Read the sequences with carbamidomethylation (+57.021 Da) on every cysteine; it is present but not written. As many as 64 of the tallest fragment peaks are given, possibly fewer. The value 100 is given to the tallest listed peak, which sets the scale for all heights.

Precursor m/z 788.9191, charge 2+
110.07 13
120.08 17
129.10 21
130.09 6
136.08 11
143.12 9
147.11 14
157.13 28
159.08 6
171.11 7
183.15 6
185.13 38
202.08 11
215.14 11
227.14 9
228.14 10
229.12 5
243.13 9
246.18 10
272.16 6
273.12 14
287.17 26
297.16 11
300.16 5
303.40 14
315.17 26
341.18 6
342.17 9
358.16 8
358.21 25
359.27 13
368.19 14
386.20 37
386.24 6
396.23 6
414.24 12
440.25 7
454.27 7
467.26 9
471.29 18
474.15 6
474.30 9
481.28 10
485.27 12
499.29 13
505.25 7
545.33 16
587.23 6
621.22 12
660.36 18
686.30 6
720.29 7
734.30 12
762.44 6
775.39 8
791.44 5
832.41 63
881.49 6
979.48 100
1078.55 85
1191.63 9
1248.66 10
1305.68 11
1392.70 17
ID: IASGGIVFGDDADLVK - firm
PTMs: none | Elemental formula: C70H113N17O24 | Calculated monoisotopic mass: 1575.8144 Da | Error: +5.8 ppm | Share of listed intensity explained: 73% | Backbone bonds with an ion: 14 of 15 | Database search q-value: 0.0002 | Protein match: Heat shock protein 60A (Hsp60A, O02649) | Location: 314-329 | Species: Drosophila melanogaster
Fragment assignments: Imm-F at 120.08; y1-18 at 129.10; y1-17 at 130.09; internal GI-28 at 143.12; y1 at 147.11; a2 at 157.13; internal AS at 159.08; internal GI at 171.11; b2 at 185.13; internal SGG at 202.08; internal GGI at 228.14; internal DL at 229.12; y2 at 246.18; b3 at 272.16; internal ASGG at 273.12; internal ADL at 300.16; internal SGGI at 315.17; a5 at 358.21; y3 at 359.27; b5-18 at 368.19; b5 at 386.20; a6 at 471.29; y4 at 474.30; b6-18 at 481.28; b6 at 499.29; y5 at 545.33; y6 at 660.36; y7 at 775.39; y8 at 832.41; y9 at 979.48; y10 at 1078.55; y11 at 1191.63; y12 at 1248.66; y13 at 1305.68; y14 at 1392.70

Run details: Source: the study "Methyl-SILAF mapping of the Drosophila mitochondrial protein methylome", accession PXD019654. The specimen is from Drosophila melanogaster. Proteins were cut into peptides with trypsin. MS2 fragmentation method: HCD.